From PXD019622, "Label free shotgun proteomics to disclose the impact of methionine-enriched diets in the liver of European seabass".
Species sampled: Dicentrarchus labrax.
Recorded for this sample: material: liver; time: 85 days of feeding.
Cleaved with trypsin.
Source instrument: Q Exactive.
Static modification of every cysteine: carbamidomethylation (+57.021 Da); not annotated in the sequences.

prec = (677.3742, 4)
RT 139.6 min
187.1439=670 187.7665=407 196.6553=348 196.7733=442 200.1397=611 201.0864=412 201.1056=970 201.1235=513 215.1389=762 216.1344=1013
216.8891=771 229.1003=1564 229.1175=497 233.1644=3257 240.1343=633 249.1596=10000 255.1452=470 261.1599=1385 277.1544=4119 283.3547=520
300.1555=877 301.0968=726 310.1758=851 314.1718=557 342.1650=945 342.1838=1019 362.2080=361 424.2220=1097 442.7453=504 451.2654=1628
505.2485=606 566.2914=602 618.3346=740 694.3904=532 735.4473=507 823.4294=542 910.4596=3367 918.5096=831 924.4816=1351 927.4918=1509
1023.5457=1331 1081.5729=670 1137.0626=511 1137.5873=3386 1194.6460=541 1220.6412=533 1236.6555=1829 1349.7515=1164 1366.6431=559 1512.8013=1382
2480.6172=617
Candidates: {"YLFLTSKPMIYLVNLSEKDYIR": "probable, 90%"}
Molecular formula: C128H200N28O34S
Mass error: +6.4 ppm
Explained intensity: 76%
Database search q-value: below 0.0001
Measured neutral mass: 2705.468 Da
Order not shown by the fragments: Y1-L2, L4-K7, P8-M9, Y20-R22
Peak labels:
* 187.1439 = internal LT-CO
* 201.1056 = internal PM-CO
* 201.1235 = internal LS
* 215.1389 = internal LT
* 216.1344 = internal SK
* 229.1003 = internal PM
* 233.1644 = internal LF-CO
* 249.1596 = a2
* 261.1599 = internal LF
* 277.1544 = b2
* 342.1838 = internal PMI
* 362.2080 = internal FLT
* 424.2220 = b3
* 451.2654 = y3
* 505.2485 = internal PMIY
* 566.2914 = y4
* 618.3346 = internal PMIYL
* 694.3904 = y5
* 823.4294 = y6
* 910.4596 = y7
* 927.4918 = y15^2
* 1023.5457 = y8
* 1081.5729 = b9
* 1137.5873 = y9
* 1194.6460 = b10
* 1236.6555 = y10
* 1349.7515 = y11
* 1512.8013 = y12